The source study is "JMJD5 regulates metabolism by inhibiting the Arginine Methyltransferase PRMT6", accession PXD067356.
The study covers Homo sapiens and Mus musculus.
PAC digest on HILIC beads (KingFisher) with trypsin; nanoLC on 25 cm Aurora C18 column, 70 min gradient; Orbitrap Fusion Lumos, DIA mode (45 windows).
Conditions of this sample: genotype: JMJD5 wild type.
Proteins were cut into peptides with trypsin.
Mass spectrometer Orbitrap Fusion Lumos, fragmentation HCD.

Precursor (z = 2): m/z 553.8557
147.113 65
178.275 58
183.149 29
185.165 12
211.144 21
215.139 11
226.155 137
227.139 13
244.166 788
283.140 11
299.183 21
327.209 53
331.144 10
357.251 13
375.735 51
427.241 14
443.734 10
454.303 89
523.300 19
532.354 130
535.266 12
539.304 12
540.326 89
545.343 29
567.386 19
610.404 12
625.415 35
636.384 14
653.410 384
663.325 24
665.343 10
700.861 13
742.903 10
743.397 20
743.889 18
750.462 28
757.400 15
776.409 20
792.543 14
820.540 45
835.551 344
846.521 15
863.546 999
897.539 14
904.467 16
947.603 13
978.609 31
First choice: [Carbamyl]-VRQLLPLPK
Est. probability: 85%
Formula: C51H91N15O12; Calculated mass: 1105.6972 Da; Precursor mass error: -0.3 ppm; Bonds covered: 7 of 8; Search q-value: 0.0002; Precursor neutral mass: 1105.697 Da
Peaks accounted for:
  147.113 y1
  183.149 int(LP-CO)
  211.144 int(LP)
  226.155 y2-H2O
  227.139 y2-NH3
  244.166 y2
  299.183 b2
  327.209 b5++
  357.251 y3
  375.735 b6++
  427.241 b3
  454.303 y4
  523.300 b4-NH3
  540.326 b4
  545.343 prec-NH3++
  567.386 y5
  625.415 a5
  636.384 b5-NH3
  653.410 b5
  750.462 b6
  835.551 a7
  846.521 b7-NH3
  863.546 b7
  947.603 y8-NH3